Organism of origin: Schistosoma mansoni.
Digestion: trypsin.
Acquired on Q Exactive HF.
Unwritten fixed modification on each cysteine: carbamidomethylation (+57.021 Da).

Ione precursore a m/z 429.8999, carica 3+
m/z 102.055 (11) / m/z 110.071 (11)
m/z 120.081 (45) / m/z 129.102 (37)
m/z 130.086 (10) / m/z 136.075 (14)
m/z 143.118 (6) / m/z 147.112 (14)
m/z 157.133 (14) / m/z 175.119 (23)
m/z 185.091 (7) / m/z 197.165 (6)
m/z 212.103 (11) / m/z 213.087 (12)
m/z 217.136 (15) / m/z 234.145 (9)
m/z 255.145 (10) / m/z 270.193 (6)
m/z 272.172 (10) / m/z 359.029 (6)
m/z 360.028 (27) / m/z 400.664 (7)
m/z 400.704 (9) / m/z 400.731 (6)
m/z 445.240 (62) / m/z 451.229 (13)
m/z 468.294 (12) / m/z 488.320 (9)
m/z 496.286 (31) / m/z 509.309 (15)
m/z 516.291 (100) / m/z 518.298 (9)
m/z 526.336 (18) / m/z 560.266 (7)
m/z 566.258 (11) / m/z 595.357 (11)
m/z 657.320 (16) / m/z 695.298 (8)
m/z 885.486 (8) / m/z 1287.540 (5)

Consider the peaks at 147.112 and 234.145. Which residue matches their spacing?
The observed gap, 87.033, agrees with the residue mass of serine (S), 87.032.

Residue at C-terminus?
Residue: lysine (K).

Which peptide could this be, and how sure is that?
KIFEIPDPNSK - 90%

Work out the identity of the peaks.
- 445.240: y4
- 120.081: immonium F
- 129.102: y1-H2O
- 657.320: y6
- 147.112: y1
- 102.055: immonium E
- 130.086: y1-NH3
- 518.298: b4
- 234.145: y2
- 560.266: y5
Likely co-fragmented peptide: RLPEVEDFER (3+), giving y1 175.119, b2 270.193, y3 451.229, b4 496.286, y4 566.258, b5 595.357, y5 695.298